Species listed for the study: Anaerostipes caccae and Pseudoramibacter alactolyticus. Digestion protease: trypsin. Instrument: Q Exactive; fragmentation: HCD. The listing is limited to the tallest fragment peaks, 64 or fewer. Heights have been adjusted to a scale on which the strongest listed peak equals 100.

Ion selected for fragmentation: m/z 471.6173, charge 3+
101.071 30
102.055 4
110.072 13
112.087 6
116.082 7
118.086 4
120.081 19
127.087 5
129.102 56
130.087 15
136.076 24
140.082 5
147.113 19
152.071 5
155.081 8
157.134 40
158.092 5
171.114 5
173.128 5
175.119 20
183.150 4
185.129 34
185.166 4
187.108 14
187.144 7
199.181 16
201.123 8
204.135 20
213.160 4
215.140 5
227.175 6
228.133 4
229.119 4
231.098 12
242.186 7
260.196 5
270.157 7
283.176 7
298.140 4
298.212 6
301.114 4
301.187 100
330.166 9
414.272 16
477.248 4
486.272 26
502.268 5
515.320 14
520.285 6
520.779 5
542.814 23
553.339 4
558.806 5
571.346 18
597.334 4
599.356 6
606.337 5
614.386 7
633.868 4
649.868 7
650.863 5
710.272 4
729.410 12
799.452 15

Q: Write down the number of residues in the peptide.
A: 13 amino acid residues.

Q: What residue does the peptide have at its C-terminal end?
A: K, lysine.

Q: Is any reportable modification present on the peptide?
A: Nope.

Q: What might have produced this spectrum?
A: LKTEVIDVTLPGK [confident, 99%]

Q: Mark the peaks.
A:
immonium E	102.055
y1-H2O	129.102
y1-NH3	130.087
y1	147.113
y2-NH3	187.108
y2	204.135
b2	242.186
y3-H2O	283.176
y3	301.187
internal TEV	330.166
y4	414.272
y5	515.320
b5-H2O	553.339
b5	571.346
y6	614.386
b12++	633.868
y7	729.410
b7	799.452